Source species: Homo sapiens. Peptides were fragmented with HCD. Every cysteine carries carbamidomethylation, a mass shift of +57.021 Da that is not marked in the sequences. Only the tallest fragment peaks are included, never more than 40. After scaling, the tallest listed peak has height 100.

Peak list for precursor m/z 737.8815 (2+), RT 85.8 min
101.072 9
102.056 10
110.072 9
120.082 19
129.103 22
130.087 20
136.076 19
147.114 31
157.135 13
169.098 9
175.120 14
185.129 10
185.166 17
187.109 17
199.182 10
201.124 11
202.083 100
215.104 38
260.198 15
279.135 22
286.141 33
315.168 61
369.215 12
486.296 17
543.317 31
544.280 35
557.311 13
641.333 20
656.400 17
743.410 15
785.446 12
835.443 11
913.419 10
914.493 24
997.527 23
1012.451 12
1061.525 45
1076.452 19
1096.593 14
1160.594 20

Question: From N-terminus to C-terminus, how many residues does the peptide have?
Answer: A total of 13 residues.

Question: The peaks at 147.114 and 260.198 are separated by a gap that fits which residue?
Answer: The residue matching the gap of 113.084 is leucine or isoleucine (L/I), residue mass 113.084.

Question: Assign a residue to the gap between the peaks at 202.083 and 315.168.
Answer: Here the gap is 113.085, a match for leucine or isoleucine (L/I) with its residue mass of 113.084.

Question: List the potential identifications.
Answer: SNLVM[Oxidation]EELGPELK
Estimated probability: 0.99
Lower-ranked matches: none close

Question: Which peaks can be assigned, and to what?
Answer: 202.083 = b2, 315.168 = b3, 1061.525 = y9, 147.114 = y1, 543.317 = y5, 914.493 = y8, 997.527 = y9-CH4SO, 129.103 = y1-H2O, 130.087 = y1-NH3, 1160.594 = y10, 656.400 = y6, 486.296 = y4, 260.198 = y2, 1096.593 = y10-CH4SO, 785.446 = y7, 102.056 = imm. E

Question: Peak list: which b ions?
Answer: b2 and b3.